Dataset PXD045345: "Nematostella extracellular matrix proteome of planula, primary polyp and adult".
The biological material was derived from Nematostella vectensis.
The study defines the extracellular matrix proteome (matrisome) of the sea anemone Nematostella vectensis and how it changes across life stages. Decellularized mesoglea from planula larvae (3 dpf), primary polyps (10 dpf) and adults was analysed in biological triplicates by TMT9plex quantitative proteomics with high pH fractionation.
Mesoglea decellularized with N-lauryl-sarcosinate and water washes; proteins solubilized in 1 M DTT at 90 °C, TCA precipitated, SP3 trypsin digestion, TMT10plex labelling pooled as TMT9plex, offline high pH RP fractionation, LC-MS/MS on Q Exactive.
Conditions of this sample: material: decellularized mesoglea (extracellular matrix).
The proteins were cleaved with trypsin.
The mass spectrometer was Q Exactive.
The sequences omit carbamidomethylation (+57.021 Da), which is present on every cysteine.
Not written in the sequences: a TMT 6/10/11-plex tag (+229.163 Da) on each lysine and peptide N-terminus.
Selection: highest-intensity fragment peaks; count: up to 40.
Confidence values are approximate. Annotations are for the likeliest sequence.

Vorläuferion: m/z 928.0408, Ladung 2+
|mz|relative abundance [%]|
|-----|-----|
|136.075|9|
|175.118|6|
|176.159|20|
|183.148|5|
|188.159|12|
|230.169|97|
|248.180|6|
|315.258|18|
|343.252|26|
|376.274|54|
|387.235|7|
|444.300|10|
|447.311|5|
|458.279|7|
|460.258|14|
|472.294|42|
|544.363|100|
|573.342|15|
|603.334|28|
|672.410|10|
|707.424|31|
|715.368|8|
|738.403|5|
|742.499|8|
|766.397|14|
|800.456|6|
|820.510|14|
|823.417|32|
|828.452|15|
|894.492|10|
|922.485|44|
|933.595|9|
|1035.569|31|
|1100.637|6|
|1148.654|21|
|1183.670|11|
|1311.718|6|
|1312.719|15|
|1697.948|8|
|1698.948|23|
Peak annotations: y1 = 376.27 | y2 = 447.31 | y3 = 544.36 | y4 = 707.42 | y5 = 820.51 | y6 = 933.60 | b1 = 343.25 | b2 = 472.29 | b3 = 603.33 | b4 = 766.40 | b5 = 823.42 | b6 = 922.49 | b7 = 1035.57 | b8 = 1148.65 | b9 = 1311.72 | a1 = 315.26 | a2 = 444.30 | a4 = 738.40 | a6 = 894.49 | imm Y = 136.08 | cleaved tag = 230.17
Suggested sequence: LEMYGVILYPAK
Conf.: very strong
PTMs: only the fixed ones
Chemical formula: C83[13C]8H145N15[15N]2O21S
Monoisotopic mass: 1854.0731 Da
Precursor error: -3.2 ppm
Matched intensity: 75%
Protein: FERM, RhoGEF and pleckstrin domain-containing protein 2 (NEMVEDRAFT_v1g216385, A7SRN5)
Position in protein: 207-218
Observed mass: 1854.067 Da
Residues whose order the peaks leave open: none